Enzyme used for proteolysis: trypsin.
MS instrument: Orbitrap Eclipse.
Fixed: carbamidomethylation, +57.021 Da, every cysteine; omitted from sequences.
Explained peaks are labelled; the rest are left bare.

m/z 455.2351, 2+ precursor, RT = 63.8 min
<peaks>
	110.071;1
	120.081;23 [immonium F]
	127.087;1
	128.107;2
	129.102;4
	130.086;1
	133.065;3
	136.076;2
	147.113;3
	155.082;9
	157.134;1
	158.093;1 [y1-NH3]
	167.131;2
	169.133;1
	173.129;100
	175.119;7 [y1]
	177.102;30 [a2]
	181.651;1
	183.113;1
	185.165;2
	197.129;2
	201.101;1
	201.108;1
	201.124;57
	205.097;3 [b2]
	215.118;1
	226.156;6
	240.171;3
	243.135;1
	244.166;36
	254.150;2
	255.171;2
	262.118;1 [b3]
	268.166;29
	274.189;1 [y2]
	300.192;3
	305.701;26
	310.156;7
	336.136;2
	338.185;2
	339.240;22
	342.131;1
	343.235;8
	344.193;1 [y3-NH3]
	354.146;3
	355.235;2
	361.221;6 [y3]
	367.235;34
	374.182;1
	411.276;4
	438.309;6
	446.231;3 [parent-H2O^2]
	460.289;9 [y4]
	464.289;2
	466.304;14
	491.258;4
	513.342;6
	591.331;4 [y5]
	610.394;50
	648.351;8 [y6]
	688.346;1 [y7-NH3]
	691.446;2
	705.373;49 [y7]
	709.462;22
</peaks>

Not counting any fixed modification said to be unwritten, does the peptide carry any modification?
None.

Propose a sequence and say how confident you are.
GFGGMVSVR - almost certain, 99%
Probable second peptide in the scan: TVVPGIVPK (2+), giving y1 147.113, b2 201.124, y2 244.166, b3 300.192, y3 343.235, y5 513.342, y6 610.394, y7 709.462